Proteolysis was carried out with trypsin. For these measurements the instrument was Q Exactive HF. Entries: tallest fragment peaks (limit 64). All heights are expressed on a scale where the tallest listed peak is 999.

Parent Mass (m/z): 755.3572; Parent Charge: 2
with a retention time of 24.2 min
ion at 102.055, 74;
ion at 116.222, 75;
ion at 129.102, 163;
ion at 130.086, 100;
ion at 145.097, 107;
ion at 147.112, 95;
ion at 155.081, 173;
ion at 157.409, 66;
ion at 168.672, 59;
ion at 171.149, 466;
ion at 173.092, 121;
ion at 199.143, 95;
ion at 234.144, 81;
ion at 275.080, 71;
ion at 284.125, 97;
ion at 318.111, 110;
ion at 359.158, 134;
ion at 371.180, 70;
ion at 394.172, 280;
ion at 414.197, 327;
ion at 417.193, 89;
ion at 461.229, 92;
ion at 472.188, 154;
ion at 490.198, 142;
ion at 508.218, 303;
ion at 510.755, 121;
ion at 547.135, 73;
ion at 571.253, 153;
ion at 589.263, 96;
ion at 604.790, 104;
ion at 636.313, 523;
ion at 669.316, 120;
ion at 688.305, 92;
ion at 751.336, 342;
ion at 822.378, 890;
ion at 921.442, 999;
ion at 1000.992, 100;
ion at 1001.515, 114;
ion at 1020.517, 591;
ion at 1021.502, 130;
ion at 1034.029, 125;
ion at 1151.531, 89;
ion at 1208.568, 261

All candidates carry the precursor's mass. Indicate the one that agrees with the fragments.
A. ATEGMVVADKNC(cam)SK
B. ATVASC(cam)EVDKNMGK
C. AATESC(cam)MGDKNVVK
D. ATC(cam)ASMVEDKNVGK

Pick A, ATEGMVVADKNC(cam)SK. Matched b and y ion counts: 18 for A, 3 for B, 1 for C and 3 for D.

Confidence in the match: confident
Fragment annotation:
102.06 immonium E
129.10 y(1)-H2O
130.09 y(1)-NH3
145.10 a(2)
147.11 y(1)
155.08 b(2)-H2O
171.15 int. VV-CO
173.09 b(2)
199.14 int. VV
234.14 y(2)
275.08 int. NC(cam)
284.13 b(3)-H2O
318.11 int. EGM
359.16 b(4)
394.17 y(3)
461.23 y(8)^2
472.19 b(5)-H2O
490.20 b(5)
508.22 y(4)
510.76 y(9)^2
571.25 b(6)-H2O
589.26 b(6)
604.79 y(11)^2
636.31 y(5)
669.32 y(12)^2
751.34 y(6)
822.38 y(7)
921.44 y(8)
1020.52 y(9)
1208.57 y(11)